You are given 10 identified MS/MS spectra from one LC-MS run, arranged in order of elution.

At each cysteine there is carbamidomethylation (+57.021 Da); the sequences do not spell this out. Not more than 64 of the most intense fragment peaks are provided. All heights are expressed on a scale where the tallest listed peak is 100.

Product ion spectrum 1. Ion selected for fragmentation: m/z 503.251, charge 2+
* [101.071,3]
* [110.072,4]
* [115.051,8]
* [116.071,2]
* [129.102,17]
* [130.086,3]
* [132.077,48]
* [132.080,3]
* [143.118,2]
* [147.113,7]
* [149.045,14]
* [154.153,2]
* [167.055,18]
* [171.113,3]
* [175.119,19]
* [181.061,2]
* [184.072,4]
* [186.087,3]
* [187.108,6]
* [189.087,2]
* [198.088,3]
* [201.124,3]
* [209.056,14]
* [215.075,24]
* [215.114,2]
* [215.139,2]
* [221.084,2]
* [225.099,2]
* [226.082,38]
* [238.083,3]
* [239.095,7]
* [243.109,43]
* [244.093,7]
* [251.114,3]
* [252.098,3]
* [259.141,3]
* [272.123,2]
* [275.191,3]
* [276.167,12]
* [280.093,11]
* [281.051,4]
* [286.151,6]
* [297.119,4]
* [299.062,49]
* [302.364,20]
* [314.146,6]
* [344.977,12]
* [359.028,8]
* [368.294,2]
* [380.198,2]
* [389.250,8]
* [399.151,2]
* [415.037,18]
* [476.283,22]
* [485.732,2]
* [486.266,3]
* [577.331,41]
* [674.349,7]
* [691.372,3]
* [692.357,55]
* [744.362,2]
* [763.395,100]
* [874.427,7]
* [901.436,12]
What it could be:
  NQADTSITR 0.99
Interpreted peaks: {"Imm-Q": 101.071, "y1": 175.119, "internal TS": 189.087, "internal SI": 201.124, "a2": 215.114, "internal IT": 215.139, "b2-H2O": 225.099, "b2-NH3": 226.082, "b2": 243.109, "y2-NH3": 259.141, "y2": 276.167, "a3": 286.151, "b3-NH3": 297.119, "b3": 314.146, "y3": 389.250, "y4": 476.283, "y5": 577.331, "y6-H2O": 674.349, "y6": 692.357, "y7": 763.395, "y8-NH3": 874.427}

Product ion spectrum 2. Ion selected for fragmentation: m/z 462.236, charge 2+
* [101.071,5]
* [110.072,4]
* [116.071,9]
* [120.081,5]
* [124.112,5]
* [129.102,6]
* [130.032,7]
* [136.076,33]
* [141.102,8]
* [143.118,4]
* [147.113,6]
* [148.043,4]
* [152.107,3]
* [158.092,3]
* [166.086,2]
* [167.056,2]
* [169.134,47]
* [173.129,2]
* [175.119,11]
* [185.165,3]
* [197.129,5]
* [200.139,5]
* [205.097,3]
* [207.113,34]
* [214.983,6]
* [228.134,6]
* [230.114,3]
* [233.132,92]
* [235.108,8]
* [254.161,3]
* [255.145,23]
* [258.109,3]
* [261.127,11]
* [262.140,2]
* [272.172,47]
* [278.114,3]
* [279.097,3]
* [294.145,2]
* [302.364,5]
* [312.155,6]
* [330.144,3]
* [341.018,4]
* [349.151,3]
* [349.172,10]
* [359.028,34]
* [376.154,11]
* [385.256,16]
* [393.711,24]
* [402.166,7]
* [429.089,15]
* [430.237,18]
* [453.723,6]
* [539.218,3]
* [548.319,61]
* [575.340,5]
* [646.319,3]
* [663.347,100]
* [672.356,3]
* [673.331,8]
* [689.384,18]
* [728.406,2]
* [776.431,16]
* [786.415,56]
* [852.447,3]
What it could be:
  M[+15.9949]IDYIPR 0.99
Interpreted peaks: {"Imm-Y": 136.076, "y1-NH3": 158.092, "y1": 175.119, "b2-CH4SO": 197.129, "a2": 233.132, "y2-H2O": 254.161, "y2-NH3": 255.145, "b2": 261.127, "y2": 272.172, "internal DY": 279.097, "b3-CH4SO": 312.155, "b3": 376.154, "y3": 385.256, "parent-CH4SO 2+": 430.237, "parent-NH3 2+": 453.723, "b4": 539.218, "y4": 548.319, "y5-NH3": 646.319, "y5": 663.347, "y6": 776.431}

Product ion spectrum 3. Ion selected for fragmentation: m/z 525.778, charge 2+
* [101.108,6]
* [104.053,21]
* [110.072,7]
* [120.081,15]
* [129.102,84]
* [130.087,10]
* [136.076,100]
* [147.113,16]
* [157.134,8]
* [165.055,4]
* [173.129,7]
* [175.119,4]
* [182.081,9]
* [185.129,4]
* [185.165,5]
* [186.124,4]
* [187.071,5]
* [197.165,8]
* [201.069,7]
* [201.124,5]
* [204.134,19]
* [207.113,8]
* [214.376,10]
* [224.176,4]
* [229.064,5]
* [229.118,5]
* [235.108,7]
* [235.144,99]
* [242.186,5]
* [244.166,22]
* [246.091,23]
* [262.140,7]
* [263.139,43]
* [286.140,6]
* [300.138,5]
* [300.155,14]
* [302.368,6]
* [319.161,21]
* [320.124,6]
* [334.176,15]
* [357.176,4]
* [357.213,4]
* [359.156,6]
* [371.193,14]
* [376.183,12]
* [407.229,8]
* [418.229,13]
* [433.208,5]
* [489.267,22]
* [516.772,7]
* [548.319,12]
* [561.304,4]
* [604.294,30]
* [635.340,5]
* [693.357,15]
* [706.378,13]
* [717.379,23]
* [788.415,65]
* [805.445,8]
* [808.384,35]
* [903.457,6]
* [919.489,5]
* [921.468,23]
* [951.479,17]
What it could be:
  VYAIDAVN[+0.9840]GK 0.99
Interpreted peaks: {"Imm-K": 101.108, "y1-H2O": 129.102, "y1-NH3": 130.087, "Imm-Y": 136.076, "y1": 147.113, "internal AI-CO": 157.134, "internal AI": 185.129, "y2-H2O": 186.124, "internal DA": 187.071, "internal ID-CO": 201.124, "y2": 204.134, "internal YA-CO": 207.113, "internal ID": 229.118, "internal YA": 235.108, "a2": 235.144, "b2": 263.139, "internal DAV": 286.140, "internal AID": 300.155, "y3": 319.161, "b3": 334.176, "internal AIDA": 371.193, "y4": 418.229, "y5": 489.267, "parent-H2O 2+": 516.772, "y6": 604.294, "y7": 717.379, "y8": 788.415, "y9": 951.479}

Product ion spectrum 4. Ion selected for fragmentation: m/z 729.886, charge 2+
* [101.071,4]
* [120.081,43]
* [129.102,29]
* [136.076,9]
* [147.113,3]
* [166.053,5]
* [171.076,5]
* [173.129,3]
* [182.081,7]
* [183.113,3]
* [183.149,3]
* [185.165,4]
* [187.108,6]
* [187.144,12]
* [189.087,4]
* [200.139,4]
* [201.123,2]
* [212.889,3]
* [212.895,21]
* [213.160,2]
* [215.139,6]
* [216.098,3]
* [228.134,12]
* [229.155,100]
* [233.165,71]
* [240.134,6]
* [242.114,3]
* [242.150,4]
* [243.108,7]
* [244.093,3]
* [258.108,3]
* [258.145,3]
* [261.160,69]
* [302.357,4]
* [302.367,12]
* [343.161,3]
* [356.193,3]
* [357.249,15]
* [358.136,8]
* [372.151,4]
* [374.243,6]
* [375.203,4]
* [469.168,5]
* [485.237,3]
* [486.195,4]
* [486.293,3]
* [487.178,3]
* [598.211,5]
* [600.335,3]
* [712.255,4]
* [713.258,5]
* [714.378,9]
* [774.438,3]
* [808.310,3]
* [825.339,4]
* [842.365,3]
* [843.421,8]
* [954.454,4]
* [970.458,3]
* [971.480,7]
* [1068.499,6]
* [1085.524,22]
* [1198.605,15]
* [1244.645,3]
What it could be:
  LFINQENNEKPL 0.99
Interpreted peaks: {"Imm-Q": 101.071, "Imm-F": 120.081, "internal IN-CO": 200.139, "internal EN-CO": 216.098, "internal IN": 228.134, "y2": 229.155, "a2": 233.165, "internal EK-H2O": 240.134, "internal NQ": 243.108, "internal EN": 244.093, "internal QE": 258.108, "internal EK": 258.145, "b2": 261.160, "internal INQ": 356.193, "y3": 357.249, "internal ENN": 358.136, "internal NQE": 372.151, "b3": 374.243, "internal FIN": 375.203, "internal INQE": 485.237, "internal NQEN": 486.195, "y4": 486.293, "internal ENNE": 487.178, "y5": 600.335, "y6": 714.378, "y7": 843.421, "y8-NH3": 954.454, "y8": 971.480, "y9-NH3": 1068.499, "y9": 1085.524, "y10": 1198.605}

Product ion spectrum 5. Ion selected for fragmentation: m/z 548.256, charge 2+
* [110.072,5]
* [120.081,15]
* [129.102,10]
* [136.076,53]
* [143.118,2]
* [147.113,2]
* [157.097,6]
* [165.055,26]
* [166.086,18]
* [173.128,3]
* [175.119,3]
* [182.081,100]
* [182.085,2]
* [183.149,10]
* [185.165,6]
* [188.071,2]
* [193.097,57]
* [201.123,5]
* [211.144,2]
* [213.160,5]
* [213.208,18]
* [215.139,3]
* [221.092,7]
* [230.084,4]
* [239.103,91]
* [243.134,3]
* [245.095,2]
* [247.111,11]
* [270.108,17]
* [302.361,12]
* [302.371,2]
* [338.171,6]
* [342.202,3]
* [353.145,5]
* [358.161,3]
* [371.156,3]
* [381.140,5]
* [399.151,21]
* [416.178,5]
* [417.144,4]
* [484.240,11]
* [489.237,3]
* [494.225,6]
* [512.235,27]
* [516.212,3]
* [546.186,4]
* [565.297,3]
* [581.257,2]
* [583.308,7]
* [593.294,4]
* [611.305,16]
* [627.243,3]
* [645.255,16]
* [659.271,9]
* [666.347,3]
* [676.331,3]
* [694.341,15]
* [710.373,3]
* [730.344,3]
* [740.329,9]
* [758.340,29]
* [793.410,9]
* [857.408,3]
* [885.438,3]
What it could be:
  VM[+15.9949]PGDELVGY 0.99
Interpreted peaks: {"internal VG-CO": 129.102, "Imm-Y": 136.076, "internal VG": 157.097, "y1": 182.081, "internal LV-CO": 185.165, "internal LV": 213.160, "internal EL-CO": 215.139, "y2-H2O": 221.092, "y2": 239.103, "internal EL": 243.134, "internal M[+15.9949]P": 245.095, "b2": 247.111, "internal PGD": 270.108, "y3": 338.171, "internal ELV": 342.202, "internal DEL": 358.161, "internal PGDE": 399.151, "internal M[+15.9949]PGD": 417.144, "internal PGDEL": 512.235, "b5": 516.212, "b6-CH4SO": 581.257, "internal PGDELV": 611.305, "b6-H2O": 627.243, "b6": 645.255, "b7-CH4SO": 694.341, "a7": 730.344, "b7-H2O": 740.329, "b7": 758.340, "b8-CH4SO": 793.410, "b8": 857.408}

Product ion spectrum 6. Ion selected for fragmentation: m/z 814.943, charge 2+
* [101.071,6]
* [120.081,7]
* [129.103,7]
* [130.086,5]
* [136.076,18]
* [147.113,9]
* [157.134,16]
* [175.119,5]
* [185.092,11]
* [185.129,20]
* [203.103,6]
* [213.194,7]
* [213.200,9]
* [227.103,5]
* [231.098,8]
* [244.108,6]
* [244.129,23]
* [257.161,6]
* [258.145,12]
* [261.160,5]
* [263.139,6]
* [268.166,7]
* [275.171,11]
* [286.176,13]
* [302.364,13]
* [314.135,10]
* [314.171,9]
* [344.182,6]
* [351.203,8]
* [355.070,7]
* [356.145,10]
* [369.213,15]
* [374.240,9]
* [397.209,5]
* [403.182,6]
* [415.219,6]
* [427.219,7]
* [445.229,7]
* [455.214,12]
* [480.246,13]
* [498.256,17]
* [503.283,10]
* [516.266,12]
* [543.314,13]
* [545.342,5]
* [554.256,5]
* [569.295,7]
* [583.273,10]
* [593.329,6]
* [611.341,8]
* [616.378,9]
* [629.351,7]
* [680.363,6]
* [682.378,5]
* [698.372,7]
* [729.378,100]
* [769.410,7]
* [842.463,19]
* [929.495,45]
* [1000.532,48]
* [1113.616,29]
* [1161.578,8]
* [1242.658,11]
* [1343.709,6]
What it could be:
  ALTTELASLPEEVQK 0.99
Interpreted peaks: {"Imm-Q": 101.071, "y1-H2O": 129.103, "y1-NH3": 130.086, "y1": 147.113, "a2": 157.134, "internal TT-H2O": 185.092, "b2": 185.129, "internal TT": 203.103, "internal PE": 227.103, "internal TE": 231.098, "y2-H2O": 257.161, "y2-NH3": 258.145, "b3-H2O": 268.166, "y2": 275.171, "b3": 286.176, "internal ELA": 314.171, "internal TEL": 344.182, "internal PEE": 356.145, "b4-H2O": 369.213, "y3": 374.240, "internal TELA": 415.219, "internal SLPE": 427.219, "internal LTTE": 445.229, "internal PEEV": 455.214, "b5-H2O": 498.256, "y4": 503.283, "b5": 516.266, "internal PEEVQ": 583.273, "b6-H2O": 611.341, "b6": 629.351, "b7-H2O": 682.378, "y6": 729.378, "b8-H2O": 769.410, "y7": 842.463, "y8": 929.495, "y9": 1000.532, "y10": 1113.616, "y11": 1242.658, "y12": 1343.709}

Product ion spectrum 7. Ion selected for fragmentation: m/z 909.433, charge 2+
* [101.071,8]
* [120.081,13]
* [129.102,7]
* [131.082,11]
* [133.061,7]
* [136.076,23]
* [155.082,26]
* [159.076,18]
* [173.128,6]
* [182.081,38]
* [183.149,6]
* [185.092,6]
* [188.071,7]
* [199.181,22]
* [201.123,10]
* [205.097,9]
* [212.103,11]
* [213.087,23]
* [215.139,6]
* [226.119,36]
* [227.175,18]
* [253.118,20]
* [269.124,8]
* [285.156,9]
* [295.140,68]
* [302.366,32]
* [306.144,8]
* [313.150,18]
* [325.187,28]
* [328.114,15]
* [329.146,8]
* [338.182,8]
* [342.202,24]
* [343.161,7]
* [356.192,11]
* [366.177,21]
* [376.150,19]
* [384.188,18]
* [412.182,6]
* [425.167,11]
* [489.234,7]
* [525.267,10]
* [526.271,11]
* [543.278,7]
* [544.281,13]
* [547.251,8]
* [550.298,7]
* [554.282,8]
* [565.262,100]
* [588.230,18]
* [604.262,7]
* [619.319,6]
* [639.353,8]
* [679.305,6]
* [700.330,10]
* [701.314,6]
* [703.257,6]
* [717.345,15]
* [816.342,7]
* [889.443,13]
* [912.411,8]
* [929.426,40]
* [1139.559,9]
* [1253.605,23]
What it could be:
  ILDPDPDYPLNPGASAY 0.99
Interpreted peaks: {"Imm-Y": 136.076, "y1": 182.081, "a2": 199.181, "internal PGA": 226.119, "b2": 227.175, "y2": 253.118, "internal NPG": 269.124, "internal PGAS": 313.150, "internal PLN": 325.187, "internal DPD": 328.114, "b3": 342.202, "internal PDY": 376.150, "internal PGASA": 384.188, "internal DPDP": 425.167, "internal DYPL": 489.234, "y6-H2O": 547.251, "internal PLNPGA": 550.298, "b5": 554.282, "y6": 565.262, "internal PDPDY": 588.230, "y7": 679.305, "internal PDYPLN": 700.330, "y9": 889.443, "b8": 929.426, "b10": 1139.559, "b11": 1253.605}

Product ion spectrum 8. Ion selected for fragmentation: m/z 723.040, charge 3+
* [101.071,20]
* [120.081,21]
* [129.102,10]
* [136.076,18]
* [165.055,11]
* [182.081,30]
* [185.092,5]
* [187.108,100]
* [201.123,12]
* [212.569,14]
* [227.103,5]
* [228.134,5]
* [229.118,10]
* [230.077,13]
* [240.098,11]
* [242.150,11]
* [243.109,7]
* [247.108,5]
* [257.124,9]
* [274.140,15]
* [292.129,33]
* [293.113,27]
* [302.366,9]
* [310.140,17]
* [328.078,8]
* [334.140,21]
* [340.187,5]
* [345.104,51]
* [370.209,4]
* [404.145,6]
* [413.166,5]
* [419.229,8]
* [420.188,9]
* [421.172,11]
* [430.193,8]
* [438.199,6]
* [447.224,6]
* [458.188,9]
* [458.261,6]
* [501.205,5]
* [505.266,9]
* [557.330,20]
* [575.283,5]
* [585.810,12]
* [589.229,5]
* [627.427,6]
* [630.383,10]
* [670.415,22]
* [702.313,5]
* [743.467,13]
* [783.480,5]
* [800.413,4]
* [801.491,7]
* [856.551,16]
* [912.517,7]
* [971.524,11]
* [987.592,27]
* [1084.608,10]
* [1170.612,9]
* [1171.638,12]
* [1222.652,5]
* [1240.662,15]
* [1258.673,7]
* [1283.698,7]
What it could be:
  KTVEVINQSNGLFADIQQY 0.99
Interpreted peaks: {"Imm-Q": 101.071, "Imm-F": 120.081, "Imm-Y": 136.076, "y1": 182.081, "y2-H2O": 292.129, "y2-NH3": 293.113, "y2": 310.140, "internal FAD": 334.140, "internal IQQ": 370.209, "y3-H2O": 420.188, "y3-NH3": 421.172, "y3": 438.199, "internal LFAD": 447.224, "b4": 458.261, "b5": 557.330, "b11 2+": 585.810, "b6": 670.415, "b8": 912.517, "b11": 1170.612, "b12": 1283.698}

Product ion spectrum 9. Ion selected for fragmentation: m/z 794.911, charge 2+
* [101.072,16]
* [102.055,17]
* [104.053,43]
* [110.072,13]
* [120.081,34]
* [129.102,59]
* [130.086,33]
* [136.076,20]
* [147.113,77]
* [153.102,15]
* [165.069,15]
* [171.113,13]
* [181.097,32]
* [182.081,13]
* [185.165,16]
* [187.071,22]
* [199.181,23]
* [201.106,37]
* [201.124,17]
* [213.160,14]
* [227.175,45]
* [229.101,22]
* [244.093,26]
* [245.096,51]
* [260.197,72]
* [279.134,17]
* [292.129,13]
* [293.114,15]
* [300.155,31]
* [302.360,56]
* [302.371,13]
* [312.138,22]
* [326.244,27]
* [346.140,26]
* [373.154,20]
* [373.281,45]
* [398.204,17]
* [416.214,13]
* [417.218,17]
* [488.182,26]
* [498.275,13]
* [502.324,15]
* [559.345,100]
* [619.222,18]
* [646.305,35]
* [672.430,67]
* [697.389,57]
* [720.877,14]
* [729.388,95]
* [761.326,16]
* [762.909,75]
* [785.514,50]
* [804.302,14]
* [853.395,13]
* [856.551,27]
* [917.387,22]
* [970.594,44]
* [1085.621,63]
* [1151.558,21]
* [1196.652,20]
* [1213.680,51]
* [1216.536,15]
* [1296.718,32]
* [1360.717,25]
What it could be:
  MPM[+15.9949]QDNALLGELLK 0.98
Interpreted peaks: {"Imm-Q": 101.072, "Imm-E": 102.055, "Imm-M": 104.053, "y1-H2O": 129.102, "y1-NH3": 130.086, "y1": 147.113, "internal LG": 171.113, "internal GE": 187.071, "internal LL-CO": 199.181, "a2": 201.106, "internal LL": 227.175, "b2": 229.101, "internal QD": 244.093, "internal PM[+15.9949]": 245.096, "y2": 260.197, "internal LGE": 300.155, "b3-CH4SO": 312.138, "internal PM[+15.9949]Q": 373.154, "y3": 373.281, "internal PM[+15.9949]QD": 488.182, "y4": 502.324, "y5": 559.345, "b5": 619.222, "y6": 672.430, "y13-CH4SO 2+": 697.389, "y13-NH3 2+": 720.877, "y13 2+": 729.388, "parent-CH4SO 2+": 762.909, "y7": 785.514, "b7": 804.302, "y8": 856.551, "b8": 917.387, "y9": 970.594, "y10": 1085.621, "y11-NH3": 1196.652, "y11": 1213.680, "b11": 1216.536, "y12-CH4SO": 1296.718, "y12": 1360.717}

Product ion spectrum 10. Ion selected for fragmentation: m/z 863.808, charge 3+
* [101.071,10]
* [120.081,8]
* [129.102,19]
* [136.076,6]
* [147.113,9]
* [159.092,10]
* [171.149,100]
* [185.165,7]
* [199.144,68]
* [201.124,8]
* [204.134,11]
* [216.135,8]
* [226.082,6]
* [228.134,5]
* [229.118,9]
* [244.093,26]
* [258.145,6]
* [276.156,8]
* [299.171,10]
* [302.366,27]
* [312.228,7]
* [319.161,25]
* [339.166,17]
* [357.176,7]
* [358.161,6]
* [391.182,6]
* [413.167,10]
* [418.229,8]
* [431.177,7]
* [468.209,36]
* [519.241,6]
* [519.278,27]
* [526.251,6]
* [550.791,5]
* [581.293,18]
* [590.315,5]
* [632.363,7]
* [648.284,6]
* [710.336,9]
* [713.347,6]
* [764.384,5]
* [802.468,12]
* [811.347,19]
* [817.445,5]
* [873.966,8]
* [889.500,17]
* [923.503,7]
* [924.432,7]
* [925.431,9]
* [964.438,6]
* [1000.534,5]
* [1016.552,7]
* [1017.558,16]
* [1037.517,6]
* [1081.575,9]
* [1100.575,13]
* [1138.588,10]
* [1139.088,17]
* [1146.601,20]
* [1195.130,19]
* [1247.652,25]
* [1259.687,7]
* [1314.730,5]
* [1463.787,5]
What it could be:
  VVIDESVVNGLSKPILIYEQDEK with an M+2 precursor 0.99
Interpreted peaks: {"Imm-Q": 101.071, "y1-H2O": 129.102, "Imm-Y": 136.076, "y1": 147.113, "a2": 171.149, "b2": 199.144, "y2-H2O": 258.145, "y2": 276.156, "b3": 312.228, "internal IDE": 358.161, "y3": 391.182, "internal DESV": 431.177, "y4": 519.241, "internal LIYE": 519.278, "y5": 648.284, "y6": 811.347, "y15 2+": 873.966, "y16 2+": 923.503, "y7": 924.432, "y7 13C": 925.431, "y18 2+": 1016.552, "y8": 1037.517, "y20 2+": 1138.588, "y20 2+ 13C": 1139.088, "y21 2+": 1195.130, "y10": 1247.652}

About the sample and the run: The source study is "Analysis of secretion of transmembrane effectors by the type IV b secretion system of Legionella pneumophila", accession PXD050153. The sample originates from Legionella pneumophila. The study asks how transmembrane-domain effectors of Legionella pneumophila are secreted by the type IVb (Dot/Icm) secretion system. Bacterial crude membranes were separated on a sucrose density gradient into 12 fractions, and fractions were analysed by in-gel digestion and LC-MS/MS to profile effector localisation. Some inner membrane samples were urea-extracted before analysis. The protease here was trypsin. Spectra were recorded on Q Exactive using HCD fragmentation.